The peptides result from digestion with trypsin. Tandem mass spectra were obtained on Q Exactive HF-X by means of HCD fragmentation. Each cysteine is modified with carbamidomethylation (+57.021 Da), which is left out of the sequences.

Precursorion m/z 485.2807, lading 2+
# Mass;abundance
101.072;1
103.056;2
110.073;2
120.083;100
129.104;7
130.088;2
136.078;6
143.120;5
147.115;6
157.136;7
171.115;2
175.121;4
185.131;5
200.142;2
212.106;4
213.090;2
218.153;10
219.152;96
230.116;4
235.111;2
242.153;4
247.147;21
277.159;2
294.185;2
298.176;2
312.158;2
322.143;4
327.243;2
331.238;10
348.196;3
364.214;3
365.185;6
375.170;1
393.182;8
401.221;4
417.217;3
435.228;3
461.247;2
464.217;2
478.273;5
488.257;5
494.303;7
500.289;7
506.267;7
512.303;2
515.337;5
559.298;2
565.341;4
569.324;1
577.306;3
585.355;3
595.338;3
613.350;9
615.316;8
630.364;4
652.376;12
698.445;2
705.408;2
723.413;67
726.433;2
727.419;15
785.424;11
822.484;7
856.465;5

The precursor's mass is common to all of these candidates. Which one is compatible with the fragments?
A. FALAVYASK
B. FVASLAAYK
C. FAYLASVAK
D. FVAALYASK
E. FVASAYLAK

Best fit: E
Ion types: b and y; matched: 2 for A, 6 for B, 3 for C, 5 for D and 9 for E.

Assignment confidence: 99%
Peaks accounted for:
immonium F: 120.083
a2+: 219.152
y7+: 723.413
b2+: 247.147
y6+: 652.376
y2+: 218.153
y3+: 331.238
int(ASAY): 393.182
y8+: 822.484
y1-H2O+: 129.104
y4+: 494.303
y1+: 147.115
immonium Y: 136.078
int(VA-CO): 143.120
int(ASA-H2O): 212.106
y5+: 565.341
int(SAY): 322.143
int(ASA): 230.116
int(AYL): 348.196
int(SAYL): 435.228
y7-H2O+: 705.408
y1-NH3+: 130.088
int(VA): 171.115
int(YL): 277.159
int(AY): 235.111
y2-H2O+: 200.142
Looks chimeric with: LAGIDVPER, 2+, precursor 485.28. Ions: y1+ 175.121, b2+ 185.131, b3+ 242.153, y3+ 401.221, y4+ 500.289, y5+ 615.316, y7+ 785.424, y8+ 856.465